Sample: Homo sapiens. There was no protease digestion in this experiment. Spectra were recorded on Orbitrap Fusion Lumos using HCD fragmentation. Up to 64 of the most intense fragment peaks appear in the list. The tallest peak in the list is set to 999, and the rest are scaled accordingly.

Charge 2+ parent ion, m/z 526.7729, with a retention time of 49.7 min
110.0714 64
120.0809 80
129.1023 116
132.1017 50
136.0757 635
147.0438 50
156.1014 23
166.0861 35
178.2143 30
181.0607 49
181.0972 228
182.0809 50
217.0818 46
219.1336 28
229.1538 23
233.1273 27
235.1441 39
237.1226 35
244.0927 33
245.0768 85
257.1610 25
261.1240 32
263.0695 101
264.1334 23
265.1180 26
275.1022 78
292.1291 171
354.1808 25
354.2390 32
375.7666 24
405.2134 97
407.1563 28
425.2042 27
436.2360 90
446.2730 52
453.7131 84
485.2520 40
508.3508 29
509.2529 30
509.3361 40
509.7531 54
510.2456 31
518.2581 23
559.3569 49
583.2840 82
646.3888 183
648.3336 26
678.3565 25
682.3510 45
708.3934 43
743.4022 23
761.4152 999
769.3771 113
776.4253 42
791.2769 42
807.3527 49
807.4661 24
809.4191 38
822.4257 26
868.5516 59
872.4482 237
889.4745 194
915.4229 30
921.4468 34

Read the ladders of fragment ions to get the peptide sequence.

From precursor m/z 526.7729 and charge 2+, the neutral mass comes to 1051.531 Da.

y series, C-terminal end first, starting from the mass of water plus a proton (19.018):
y1 132.1017: +113.0839 = L/I
y2 219.1336: +87.0319 = S
y4 446.2730: +227.1394 = maybe A + R, or L/I + N, or Q + V; order not shown
y5 559.3569: +113.0839 = L/I
y6 646.3888: +87.0319 = S
y7 761.4152: +115.0264 = D
y8 889.4745: +128.0593 = Q
Gap from the last y ion to MH+: 163.06 = Y

Series: b; read from: N-terminus; start: a proton (1.007):
b2 292.1291: +291.1218 = maybe Q + Y; order not shown
b3 407.1563: +115.0272 = D
b 921.4468: +514.2905 = an open gap
Subtracting water and the last b ion from MH+: 113.08 = L/I

From these steps alone: YQDSL[227.1394 Da]SL. I and L are not distinguished.

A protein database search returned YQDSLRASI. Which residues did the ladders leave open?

227.1394 = RA (calculated 227.138)
Peptide mass: 1051.530 Da (calculated).

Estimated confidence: almost certain
Peak identities:
ion	m/z
y1	132.1017
Imm-Y	136.0757
y2	219.1336
int(QD)	244.0927
a2	264.1334
b2-NH3	275.1022
b2	292.1291
b3	407.1563
y8-H2O(2+)	436.2360
y4	446.2730
precursor-NH3(2+)	518.2581
y5	559.3569
y6	646.3888
y7-H2O	743.4022
y7	761.4152
y8-NH3	872.4482
y8	889.4745
b8	921.4468